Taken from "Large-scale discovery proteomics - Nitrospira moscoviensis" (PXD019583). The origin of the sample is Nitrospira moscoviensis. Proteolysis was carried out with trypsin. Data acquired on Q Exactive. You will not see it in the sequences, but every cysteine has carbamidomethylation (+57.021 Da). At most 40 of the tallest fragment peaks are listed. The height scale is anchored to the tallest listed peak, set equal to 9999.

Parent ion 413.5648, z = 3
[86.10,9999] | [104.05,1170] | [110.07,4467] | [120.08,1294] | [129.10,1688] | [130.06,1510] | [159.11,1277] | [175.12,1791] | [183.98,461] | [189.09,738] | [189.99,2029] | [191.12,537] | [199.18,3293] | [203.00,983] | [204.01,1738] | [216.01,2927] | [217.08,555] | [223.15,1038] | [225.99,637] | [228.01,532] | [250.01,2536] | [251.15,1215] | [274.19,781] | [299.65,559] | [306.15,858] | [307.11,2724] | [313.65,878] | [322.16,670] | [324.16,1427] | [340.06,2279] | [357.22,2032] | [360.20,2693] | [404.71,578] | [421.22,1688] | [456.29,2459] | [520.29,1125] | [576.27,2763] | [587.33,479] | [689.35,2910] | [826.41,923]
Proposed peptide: LISVHLTDGQR - very high, 99%
Chemical formula: C53H91N17O17
Calculated monoisotopic mass: 1237.6779 Da
Precursor mass error: -4.3 ppm
Matched intensity: 50%
Backbone bonds with an ion: 5 of 10
Measured neutral mass: 1237.673 Da
Annotation: 86.10 -> imm L/I | 110.07 -> imm H | 199.18 -> a2 | 689.35 -> y6 | 576.27 -> y5 | 360.20 -> y3 | 175.12 -> y1 | 324.16 -> int SVH | 251.15 -> int HL | 223.15 -> int HL-CO | 826.41 -> y7 | 306.15 -> int SVH-H2O | 189.09 -> int TD-CO | 404.71 -> y7-H2O++ | 217.08 -> int TD